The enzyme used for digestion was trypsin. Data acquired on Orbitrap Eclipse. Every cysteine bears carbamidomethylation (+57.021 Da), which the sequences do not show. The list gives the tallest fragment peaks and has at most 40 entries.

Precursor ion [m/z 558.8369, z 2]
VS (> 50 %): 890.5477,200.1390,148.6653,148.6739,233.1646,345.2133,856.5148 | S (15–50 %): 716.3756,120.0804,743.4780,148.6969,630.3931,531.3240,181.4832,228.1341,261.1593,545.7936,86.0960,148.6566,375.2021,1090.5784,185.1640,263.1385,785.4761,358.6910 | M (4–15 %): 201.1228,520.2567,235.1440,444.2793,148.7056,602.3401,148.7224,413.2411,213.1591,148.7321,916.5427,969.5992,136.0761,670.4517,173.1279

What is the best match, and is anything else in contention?
* FLADLLVPTK, probability 99%

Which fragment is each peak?
- 345.2133: y3
- 444.2793: y4
- 670.4517: y6
- 785.4761: y7
- 856.5148: y8
- 969.5992: y9
- 261.1593: b2
- 233.1646: a2
- 413.2411: internal-LADL
- 86.0960: immonium L/I
- 120.0804: immonium F

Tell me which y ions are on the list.
y3, y4, y6, y7, y8 and y9.

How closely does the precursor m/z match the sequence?
m/z (calc) = 558.8368; error = +0.2 ppm.